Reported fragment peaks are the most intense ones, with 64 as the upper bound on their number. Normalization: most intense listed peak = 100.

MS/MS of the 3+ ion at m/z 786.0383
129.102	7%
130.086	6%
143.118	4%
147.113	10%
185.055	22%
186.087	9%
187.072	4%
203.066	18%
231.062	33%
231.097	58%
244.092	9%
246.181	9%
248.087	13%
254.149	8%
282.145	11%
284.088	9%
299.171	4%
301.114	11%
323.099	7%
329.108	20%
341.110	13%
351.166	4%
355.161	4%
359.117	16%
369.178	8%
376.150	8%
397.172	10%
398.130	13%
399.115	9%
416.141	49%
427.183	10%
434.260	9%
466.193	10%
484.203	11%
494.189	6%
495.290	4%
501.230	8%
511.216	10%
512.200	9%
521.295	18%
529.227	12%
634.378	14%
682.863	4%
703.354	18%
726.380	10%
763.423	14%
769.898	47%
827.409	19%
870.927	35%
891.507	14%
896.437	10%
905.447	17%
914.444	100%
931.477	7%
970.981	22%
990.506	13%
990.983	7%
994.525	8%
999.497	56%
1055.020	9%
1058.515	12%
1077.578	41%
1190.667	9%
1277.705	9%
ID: DDQGLSSDSSSSLGEKELSSTVK
Confidence: 99%
Precursor error: +0.2 ppm; Explained intensity: 72%; Bonds covered: 19 of 22; Species: Homo sapiens
Annotated peaks:
- y1, 147.113
- y2, 246.181
- y4, 434.260
- y5, 521.295
- y6, 634.378
- y7, 763.423
- y8, 891.507
- y10, 1077.578
- y11, 1190.667
- y12, 1277.705
- y13^2+, 682.863
- y14^2+, 726.380
- y15^2+, 769.898
- y16^2+, 827.409
- y17^2+, 870.927
- y18^2+, 914.444
- y19^2+, 970.981
- y20^2+, 999.497
- b2, 231.062
- b3, 359.117
- b4, 416.141
- b5, 529.227
- y1-H2O, 129.102
- y1-NH3, 130.086
- y18-H2O^2+, 905.447
- y20-H2O^2+, 990.506
- y20-NH3^2+, 990.983
- y21-NH3^2+, 1055.020
- b3-H2O, 341.110
- b4-H2O, 398.130
- b4-NH3, 399.115
- b5-H2O, 511.216
- b5-NH3, 512.200
- a2, 203.066
- a5, 501.230
- internal QG, 186.087
- internal GE, 187.072
- internal DQ, 244.092
- internal QGL, 299.171
- internal DQG, 301.114

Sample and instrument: In terms of species, the sample is from Homo sapiens. Digestion of the proteins employed trypsin. The technique used to fragment the peptides was HCD.